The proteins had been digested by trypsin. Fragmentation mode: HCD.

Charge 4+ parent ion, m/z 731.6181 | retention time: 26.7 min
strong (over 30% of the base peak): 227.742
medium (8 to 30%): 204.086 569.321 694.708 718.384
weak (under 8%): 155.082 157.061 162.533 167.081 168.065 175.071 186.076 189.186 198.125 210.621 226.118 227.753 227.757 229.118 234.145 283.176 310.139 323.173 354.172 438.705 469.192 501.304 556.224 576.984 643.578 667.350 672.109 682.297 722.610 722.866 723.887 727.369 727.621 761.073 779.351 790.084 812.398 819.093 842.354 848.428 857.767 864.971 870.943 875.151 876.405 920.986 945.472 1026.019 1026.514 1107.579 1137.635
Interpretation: [-17.0265]-QELDSSQAPQQPGKPPDPGRPTQPGLSK (fairly high)
PTMs: cyclisation to pyroglutamate on the N-terminus | Calculated mass: 2922.4472 Da | Share of listed intensity explained: 35% | Bond coverage: 10 of 27
Explained peaks:
y2	234.145
int(PGK)	283.176
int(PPD)	310.139
b4	469.192
y5	501.304
b5	556.224
y11^2+	569.321
y17^3+	576.984
y20^3+	694.708
y21^3+	718.384
y14^2+	723.887
y22^3+	761.073
y23^3+	790.084
y24^3+	819.093
b8	842.354
y17^2+	864.971
y11	1137.635